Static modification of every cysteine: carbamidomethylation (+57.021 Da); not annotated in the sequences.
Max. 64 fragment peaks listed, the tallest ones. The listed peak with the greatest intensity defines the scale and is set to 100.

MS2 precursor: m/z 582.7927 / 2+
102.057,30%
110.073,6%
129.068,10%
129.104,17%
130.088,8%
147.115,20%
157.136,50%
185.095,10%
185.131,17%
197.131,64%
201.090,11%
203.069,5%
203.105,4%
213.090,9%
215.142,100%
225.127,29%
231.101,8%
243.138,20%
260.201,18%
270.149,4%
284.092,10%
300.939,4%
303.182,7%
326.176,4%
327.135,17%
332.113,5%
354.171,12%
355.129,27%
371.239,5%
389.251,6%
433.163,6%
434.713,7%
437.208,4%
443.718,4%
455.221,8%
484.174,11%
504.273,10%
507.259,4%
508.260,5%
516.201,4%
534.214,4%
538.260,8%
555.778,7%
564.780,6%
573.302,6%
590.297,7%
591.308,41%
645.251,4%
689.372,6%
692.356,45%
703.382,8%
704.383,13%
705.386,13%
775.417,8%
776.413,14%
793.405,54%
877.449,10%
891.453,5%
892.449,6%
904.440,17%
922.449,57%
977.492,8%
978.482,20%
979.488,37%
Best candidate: EIETTSDEIK - almost certain, 99%
Formula: C48H81N11O22 | Precursor error: +12.9 ppm | Bonds covered: 7 of 9 | Precursor neutral mass: 1163.571 Da | Stretches of unproven order: E1-I2, D7-E8
Labelled peaks: 102.057 is a1, 129.104 is y1-H2O, 130.088 is y1-NH3, 147.115 is y1, 185.095 is int. TT-H2O, 203.069 is int. SD, 203.105 is int. TT, 213.090 is int. ET-H2O, 215.142 is a2, 225.127 is b2-H2O, 231.101 is int. ET, 243.138 is b2, 260.201 is y2, 332.113 is int. SDE, 354.171 is b3-H2O, 433.163 is int. TSDE, 455.221 is b4-H2O, 504.273 is y4, 573.302 is y5-H2O, 591.308 is y5, 692.356 is y6, 793.405 is y7, 904.440 is y8-H2O, 922.449 is y8

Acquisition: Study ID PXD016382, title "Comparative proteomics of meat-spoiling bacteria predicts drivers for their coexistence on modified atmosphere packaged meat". The protease used was trypsin. Mass spectrometer: Q Exactive HF-X. Fragmentation method: HCD.